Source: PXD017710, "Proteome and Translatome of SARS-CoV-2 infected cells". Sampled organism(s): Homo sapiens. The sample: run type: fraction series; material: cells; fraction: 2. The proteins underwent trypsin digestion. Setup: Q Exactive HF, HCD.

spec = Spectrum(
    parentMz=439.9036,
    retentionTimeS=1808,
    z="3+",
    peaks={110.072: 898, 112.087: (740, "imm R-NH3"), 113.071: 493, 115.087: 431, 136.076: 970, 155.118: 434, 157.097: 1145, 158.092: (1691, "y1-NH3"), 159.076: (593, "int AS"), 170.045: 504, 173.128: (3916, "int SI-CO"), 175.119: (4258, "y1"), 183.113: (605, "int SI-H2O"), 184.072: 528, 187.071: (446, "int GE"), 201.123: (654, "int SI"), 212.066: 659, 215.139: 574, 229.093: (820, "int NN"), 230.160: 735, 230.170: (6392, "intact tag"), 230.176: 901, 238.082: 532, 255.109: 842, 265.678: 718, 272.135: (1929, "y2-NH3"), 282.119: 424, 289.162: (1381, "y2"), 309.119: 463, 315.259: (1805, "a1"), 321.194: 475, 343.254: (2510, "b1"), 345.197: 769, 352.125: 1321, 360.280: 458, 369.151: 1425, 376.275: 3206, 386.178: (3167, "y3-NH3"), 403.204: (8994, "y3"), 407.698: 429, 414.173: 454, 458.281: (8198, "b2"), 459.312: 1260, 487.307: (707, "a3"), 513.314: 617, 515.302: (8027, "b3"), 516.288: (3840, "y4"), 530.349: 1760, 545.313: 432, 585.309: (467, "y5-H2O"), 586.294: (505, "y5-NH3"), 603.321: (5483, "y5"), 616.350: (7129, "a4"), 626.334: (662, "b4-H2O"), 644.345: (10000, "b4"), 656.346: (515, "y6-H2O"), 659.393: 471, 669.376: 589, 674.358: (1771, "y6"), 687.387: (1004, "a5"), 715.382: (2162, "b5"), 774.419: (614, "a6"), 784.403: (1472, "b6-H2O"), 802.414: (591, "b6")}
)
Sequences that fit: {"(+229.16)-LDGEASINNR": "99%"}
Molecular formula: C51[13C]4H93N16[15N]O20
Calculated mass: 1316.6887 Da
Explained intensity: 79%
Bonds covered: 9 of 9
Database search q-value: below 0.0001
Protein: Activator of 90 kDa heat shock protein ATPase homolog 1 (AHSA1, O95433)
Protein's organism: Homo sapiens
Observed mass: 1316.689 Da